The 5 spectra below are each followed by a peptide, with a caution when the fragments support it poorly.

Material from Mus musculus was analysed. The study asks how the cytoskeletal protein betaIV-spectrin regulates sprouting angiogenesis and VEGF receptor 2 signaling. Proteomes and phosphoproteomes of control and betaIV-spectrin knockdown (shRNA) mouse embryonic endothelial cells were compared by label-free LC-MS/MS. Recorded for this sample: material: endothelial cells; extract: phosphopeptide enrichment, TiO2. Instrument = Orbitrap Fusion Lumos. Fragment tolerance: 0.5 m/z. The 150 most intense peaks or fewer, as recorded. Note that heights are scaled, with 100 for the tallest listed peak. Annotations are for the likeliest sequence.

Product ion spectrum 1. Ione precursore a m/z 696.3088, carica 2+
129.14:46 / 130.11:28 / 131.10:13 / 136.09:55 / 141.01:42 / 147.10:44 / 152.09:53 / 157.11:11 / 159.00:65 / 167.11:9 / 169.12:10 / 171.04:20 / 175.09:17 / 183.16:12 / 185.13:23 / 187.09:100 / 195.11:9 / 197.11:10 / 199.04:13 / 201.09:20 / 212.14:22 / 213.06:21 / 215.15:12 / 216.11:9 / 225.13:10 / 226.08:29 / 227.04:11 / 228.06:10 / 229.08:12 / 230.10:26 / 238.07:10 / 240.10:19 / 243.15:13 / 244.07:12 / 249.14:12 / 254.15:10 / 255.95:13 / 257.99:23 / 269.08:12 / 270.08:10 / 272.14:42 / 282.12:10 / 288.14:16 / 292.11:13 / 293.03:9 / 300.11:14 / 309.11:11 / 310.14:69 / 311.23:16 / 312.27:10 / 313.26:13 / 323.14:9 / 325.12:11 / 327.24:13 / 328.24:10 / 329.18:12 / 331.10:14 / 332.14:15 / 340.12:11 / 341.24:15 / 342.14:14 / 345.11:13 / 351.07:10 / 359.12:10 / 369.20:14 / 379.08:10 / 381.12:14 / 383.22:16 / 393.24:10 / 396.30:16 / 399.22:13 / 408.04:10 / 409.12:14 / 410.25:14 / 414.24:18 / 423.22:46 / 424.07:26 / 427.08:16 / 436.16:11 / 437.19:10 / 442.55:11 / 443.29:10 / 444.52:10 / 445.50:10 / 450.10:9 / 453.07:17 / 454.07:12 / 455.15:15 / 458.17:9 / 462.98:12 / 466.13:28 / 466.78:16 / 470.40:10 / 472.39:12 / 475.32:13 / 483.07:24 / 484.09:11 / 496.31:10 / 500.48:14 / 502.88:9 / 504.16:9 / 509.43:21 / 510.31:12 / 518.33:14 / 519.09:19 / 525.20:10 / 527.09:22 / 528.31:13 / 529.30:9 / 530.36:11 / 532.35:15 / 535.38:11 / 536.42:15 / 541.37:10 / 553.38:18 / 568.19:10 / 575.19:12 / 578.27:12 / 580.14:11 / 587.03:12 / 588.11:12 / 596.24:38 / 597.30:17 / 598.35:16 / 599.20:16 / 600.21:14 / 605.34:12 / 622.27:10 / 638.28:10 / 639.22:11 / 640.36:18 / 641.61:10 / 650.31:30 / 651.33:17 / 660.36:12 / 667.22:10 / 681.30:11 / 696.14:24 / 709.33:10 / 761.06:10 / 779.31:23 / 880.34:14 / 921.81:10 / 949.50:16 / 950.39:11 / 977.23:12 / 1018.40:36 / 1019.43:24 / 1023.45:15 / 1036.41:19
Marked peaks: 129.14 [y(1)-H2O]; 136.09 [immonium Y]; 147.10 [y(1)]; 159.00 [a(2)]; 187.09 [b(2)]; 230.10 [a(3)]; 240.10 [b(3)-H2O]; 257.99 [b(3)]; 292.11 [y(2)-H2O]; 310.14 [y(2)]; 345.11 [b(4)]; 423.22 [y(3)]; 518.33 [y(4)-H2O]; 650.31 [y(5)]; 779.31 [y(6)]; 880.34 [y(7)]; 949.50 [y(8)-H3PO4]; 950.39 [y(8)-H3PO4 isotope]
Proposed sequence: ADASS[Phospho]TENILYK, probability 80%; or ADAS[Phospho]STENILYK, probability 10%; or ADASST[Phospho]ENILYK, probability 5%

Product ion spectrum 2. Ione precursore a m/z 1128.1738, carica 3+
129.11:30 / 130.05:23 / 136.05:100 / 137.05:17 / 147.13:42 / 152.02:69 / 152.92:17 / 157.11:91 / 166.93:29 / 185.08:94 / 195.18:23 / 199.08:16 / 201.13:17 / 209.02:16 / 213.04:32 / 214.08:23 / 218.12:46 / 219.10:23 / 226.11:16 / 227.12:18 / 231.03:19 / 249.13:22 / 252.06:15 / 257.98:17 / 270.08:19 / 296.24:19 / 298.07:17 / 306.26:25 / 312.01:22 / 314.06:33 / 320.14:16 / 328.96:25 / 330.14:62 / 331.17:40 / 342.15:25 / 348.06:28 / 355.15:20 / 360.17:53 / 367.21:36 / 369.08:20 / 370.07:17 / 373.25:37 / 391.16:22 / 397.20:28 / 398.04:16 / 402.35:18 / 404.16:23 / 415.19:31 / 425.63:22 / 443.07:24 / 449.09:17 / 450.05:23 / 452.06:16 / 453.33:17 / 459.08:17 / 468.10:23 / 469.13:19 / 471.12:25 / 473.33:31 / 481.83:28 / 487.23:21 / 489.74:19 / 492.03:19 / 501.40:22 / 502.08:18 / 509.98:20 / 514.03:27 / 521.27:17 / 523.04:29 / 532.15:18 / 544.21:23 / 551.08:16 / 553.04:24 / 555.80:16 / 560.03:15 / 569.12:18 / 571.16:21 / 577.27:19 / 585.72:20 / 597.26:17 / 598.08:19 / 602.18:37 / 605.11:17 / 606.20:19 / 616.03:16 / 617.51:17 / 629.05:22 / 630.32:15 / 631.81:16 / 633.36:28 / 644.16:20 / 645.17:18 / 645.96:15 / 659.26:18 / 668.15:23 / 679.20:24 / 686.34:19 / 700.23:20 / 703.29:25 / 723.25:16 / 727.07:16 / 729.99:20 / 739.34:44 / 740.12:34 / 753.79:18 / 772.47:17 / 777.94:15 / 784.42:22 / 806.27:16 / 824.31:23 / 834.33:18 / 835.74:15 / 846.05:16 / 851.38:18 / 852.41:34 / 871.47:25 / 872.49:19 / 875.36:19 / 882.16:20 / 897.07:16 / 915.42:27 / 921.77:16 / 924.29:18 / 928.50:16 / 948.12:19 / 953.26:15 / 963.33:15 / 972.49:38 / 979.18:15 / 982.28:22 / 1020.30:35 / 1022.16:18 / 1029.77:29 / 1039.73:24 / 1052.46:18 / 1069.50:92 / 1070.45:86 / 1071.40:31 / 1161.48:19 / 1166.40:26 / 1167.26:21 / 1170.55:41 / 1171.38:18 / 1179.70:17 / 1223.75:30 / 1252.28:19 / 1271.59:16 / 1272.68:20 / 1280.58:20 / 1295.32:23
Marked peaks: -
Proposed sequence: unknown

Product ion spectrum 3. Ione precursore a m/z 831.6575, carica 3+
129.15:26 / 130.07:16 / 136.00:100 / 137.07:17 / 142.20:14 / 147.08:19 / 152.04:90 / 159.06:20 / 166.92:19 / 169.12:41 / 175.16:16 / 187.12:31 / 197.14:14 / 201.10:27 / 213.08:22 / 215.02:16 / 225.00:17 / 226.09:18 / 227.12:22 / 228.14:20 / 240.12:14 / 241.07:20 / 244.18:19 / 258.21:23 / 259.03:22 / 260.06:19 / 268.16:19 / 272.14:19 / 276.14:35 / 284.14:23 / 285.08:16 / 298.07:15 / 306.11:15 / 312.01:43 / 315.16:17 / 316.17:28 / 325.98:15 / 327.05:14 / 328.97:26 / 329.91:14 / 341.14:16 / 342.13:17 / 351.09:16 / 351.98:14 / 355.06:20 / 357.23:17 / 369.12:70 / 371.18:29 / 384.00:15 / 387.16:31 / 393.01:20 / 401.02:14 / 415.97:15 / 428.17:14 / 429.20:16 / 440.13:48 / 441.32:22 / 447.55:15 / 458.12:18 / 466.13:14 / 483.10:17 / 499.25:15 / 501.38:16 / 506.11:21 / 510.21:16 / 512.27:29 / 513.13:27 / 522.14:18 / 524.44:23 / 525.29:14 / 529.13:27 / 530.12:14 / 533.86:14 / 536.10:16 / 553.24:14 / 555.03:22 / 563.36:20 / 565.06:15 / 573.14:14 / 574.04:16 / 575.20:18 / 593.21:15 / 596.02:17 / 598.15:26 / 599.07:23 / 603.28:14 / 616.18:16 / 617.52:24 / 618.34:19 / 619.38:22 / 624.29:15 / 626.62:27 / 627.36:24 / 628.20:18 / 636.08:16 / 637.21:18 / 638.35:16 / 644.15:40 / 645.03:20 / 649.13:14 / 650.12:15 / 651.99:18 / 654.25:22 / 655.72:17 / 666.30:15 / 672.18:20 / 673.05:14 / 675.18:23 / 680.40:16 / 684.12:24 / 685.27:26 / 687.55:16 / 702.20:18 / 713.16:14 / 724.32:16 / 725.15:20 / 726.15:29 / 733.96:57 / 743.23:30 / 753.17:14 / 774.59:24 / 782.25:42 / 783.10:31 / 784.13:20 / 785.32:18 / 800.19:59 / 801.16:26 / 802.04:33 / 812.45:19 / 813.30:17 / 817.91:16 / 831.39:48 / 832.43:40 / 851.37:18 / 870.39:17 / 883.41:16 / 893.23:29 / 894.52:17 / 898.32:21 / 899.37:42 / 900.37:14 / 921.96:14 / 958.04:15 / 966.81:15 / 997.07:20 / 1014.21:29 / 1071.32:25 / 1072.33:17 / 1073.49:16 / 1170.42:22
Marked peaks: 147.08 [y(1)]; 276.14 [y(2)]; 369.12 [b(3)-H2O]; 387.16 [b(3)]; 440.13 [b(4)-H2O]; 458.12 [b(4)]; 506.11 [y(4)]; 529.13 [b(5)]; 575.20 [y(5)-H3PO4]; 616.18 [b(6)]; 713.16 [b(7)]; 812.45 [b(8)]; 883.41 [b(9)]; 898.32 [y(8)-H3PO4]
Proposed sequence: EEQAASPVAEDVGDVGVS[Phospho]S[Phospho]DDEK, probability 90%; or EEQAAS[Phospho]PVAEDVGDVGVSS[Phospho]DDEK, probability 5%

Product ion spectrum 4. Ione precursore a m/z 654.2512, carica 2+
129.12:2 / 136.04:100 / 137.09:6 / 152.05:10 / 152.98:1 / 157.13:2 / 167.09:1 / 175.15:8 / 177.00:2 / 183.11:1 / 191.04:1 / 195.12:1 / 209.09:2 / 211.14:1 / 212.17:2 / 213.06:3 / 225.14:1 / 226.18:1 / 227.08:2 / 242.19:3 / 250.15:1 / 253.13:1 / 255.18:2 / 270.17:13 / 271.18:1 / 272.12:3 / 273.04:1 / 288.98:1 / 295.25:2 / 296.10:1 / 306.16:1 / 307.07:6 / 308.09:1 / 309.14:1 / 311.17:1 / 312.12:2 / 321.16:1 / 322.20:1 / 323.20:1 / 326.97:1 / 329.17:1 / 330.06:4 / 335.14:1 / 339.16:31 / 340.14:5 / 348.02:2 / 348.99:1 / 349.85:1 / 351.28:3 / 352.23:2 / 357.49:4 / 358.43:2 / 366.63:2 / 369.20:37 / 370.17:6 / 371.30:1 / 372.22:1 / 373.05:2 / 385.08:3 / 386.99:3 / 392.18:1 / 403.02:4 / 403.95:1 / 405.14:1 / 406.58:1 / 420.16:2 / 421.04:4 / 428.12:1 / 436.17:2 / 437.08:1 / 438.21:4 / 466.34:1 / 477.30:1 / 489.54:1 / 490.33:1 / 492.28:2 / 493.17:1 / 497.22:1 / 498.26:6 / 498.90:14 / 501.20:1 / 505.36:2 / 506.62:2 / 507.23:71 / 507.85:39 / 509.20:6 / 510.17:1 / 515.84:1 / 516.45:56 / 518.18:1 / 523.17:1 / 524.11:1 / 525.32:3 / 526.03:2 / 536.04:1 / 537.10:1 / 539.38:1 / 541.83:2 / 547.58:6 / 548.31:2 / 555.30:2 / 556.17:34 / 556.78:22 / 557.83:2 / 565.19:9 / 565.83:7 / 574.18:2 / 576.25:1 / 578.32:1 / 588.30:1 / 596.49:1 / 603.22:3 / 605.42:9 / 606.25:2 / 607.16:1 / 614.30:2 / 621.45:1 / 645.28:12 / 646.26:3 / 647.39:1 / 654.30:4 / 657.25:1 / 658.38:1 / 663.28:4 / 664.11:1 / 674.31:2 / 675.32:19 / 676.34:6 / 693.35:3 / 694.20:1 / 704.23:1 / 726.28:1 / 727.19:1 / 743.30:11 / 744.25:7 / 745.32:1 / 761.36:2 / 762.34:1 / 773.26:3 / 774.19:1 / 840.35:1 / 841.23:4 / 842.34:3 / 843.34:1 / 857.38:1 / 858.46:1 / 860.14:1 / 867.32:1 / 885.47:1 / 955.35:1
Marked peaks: 175.15 [y(1)]; 242.19 [a(2)]; 270.17 [b(2)]; 272.12 [y(2)]; 339.16 [b(3)-H3PO4]; 369.20 [y(3)]; 370.17 [y(3) isotope]; 438.21 [y(4)-H3PO4]; 509.20 [y(5)-H3PO4]; 510.17 [y(5)-H3PO4 isotope]; 603.22 [b(5)-H3PO4]; 605.42 [prec-H3PO4(2+)]; 645.28 [prec-H2O(2+)]; 773.26 [y(7)-H3PO4]; 774.19 [y(7)-H3PO4 isotope]; 841.23 [b(7)-H3PO4]
Proposed sequence: RLS[Phospho]PS[Phospho]AS[Phospho]PPR, probability 99%

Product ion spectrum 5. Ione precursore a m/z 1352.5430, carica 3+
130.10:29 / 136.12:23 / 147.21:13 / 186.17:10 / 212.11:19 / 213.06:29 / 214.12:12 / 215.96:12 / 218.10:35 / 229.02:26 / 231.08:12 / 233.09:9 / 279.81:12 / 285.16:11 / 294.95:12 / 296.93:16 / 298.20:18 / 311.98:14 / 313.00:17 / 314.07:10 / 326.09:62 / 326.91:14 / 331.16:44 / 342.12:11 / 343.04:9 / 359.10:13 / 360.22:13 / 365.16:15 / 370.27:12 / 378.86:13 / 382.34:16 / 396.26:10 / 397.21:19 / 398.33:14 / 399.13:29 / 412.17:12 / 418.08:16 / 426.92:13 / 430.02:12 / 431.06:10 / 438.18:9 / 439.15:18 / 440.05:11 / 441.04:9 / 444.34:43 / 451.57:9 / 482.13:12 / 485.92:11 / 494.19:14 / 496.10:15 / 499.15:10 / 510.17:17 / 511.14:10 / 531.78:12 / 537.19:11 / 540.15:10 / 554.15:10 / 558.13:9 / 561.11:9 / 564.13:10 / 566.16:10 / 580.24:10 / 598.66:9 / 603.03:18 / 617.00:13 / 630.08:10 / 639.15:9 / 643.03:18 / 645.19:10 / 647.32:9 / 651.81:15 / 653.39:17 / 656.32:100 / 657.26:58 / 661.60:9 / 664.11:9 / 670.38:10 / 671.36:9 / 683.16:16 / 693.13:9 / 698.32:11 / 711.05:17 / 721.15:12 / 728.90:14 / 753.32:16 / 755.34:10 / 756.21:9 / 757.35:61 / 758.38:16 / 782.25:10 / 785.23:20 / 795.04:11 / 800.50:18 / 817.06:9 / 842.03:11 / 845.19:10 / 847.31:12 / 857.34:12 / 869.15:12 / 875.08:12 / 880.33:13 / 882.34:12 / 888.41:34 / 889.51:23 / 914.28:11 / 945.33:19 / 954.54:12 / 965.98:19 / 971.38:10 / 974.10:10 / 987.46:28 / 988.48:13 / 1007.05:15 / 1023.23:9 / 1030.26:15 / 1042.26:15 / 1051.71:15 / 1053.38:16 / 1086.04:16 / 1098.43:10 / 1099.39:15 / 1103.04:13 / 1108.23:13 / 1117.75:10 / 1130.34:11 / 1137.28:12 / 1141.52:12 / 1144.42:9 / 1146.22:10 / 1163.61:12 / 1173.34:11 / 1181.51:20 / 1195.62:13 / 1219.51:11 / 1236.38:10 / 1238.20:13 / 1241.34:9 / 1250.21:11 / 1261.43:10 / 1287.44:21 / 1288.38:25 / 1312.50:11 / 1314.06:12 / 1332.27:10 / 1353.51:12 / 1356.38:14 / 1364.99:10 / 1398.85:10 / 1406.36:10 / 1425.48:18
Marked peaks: 218.10 [y(2)]; 229.02 [b(2)]; 331.16 [y(3)]; 444.34 [y(4)]; 656.32 [y(6)]; 757.35 [y(7)]; 758.38 [y(7) isotope]; 888.41 [y(8)]; 889.51 [y(8) isotope]; 987.46 [y(9)]; 988.48 [y(9) isotope]; 1181.51 [b(10)]; 1287.44 [y(22)(2+) or y(12)]; 1312.50 [b(11)]; 1425.48 [b(12)]
Proposed sequence: IDEPNTPYHNMIGDDEDAYS[Phospho]DS[Phospho]EGNEVMTPDILAK, probability 70%; or IDEPNTPYHNMIGDDEDAY[Phospho]S[Phospho]DSEGNEVMTPDILAK, probability 15%; or IDEPNTPYHNMIGDDEDAY[Phospho]SDS[Phospho]EGNEVMTPDILAK, probability 10%